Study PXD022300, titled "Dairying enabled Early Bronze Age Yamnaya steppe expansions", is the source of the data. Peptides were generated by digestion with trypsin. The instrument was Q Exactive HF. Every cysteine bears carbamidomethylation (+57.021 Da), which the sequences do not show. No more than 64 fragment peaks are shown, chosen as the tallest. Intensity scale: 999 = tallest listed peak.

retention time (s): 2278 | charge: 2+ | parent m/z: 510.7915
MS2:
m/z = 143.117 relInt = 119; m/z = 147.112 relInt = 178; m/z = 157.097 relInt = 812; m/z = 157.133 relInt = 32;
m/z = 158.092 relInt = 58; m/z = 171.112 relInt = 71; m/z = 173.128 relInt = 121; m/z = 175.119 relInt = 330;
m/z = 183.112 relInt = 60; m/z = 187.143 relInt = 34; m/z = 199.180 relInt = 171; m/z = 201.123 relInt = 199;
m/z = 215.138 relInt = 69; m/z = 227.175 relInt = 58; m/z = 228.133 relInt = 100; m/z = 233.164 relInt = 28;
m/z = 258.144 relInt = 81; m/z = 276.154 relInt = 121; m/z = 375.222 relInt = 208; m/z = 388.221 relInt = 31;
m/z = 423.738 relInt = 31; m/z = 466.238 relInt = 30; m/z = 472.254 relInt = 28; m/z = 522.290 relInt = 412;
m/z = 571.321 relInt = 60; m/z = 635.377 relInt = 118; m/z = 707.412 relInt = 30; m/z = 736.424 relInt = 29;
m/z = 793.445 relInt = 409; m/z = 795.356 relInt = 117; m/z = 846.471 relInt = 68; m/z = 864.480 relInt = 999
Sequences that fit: {"GVAGTIFVEK": 0.99}
Molecular formula: C47H77N11O14 | Calculated mass: 1019.5651 Da | Measured neutral mass: 1019.568 Da | Residues whose order the peaks leave open: G1-V2
Fragment assignments: 147.112 is y1 +K | 276.154 is y2 +E | 375.222 is y3 +V | 522.290 is y4 +F | 635.377 is y5 +I | 736.424 is y6 +T | 793.445 is y7 +G | 864.480 is y8 +A | 157.097 is b2 +GV | 228.133 is b3 +A | 258.144 is y2-H2O | 388.221 is y7-H2O^2+ | 846.471 is y8-H2O | 423.738 is y8-H2O^2+ | 143.117 is VA-CO internal | 171.112 is VA internal | 187.143 is TI-CO internal | 215.138 is TI internal